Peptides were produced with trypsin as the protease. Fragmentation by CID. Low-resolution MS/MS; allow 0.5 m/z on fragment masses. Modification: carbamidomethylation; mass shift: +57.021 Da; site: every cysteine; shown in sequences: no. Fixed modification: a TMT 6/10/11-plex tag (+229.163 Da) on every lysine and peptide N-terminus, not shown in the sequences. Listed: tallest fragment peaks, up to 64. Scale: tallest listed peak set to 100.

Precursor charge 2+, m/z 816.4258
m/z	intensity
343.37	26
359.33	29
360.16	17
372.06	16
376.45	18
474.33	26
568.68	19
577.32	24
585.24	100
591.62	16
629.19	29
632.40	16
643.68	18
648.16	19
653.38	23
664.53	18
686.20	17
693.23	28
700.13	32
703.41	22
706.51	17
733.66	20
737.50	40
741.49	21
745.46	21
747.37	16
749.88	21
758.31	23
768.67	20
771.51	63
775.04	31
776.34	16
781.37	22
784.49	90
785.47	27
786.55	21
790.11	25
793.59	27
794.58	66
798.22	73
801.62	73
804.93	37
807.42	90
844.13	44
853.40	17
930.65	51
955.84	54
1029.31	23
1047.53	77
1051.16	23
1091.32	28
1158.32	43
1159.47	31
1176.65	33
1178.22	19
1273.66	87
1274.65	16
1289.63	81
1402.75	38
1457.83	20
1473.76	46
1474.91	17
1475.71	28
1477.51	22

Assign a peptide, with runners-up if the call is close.
LIEGENSGEDALR 0.99

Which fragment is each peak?
359.33 = y(3), 474.33 = y(4), 747.37 = y(7), 1047.53 = y(10), 1176.65 = y(11), 1289.63 = y(12), 343.37 = b(1), 771.51 = b(5), 1273.66 = b(10), 1457.83 = b(12), 807.42 = precursor-H2O^2, 1274.65 = b(10) M+1

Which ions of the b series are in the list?
b1, b5, b10 and b12.

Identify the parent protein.
S-adenosylmethionine-dependent nucleotide dehydratase RSAD2 (Rsad2, Q8CBB9, Mus musculus), residues 253 to 265.

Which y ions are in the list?
y3, y4, y7, y10, y11 and y12.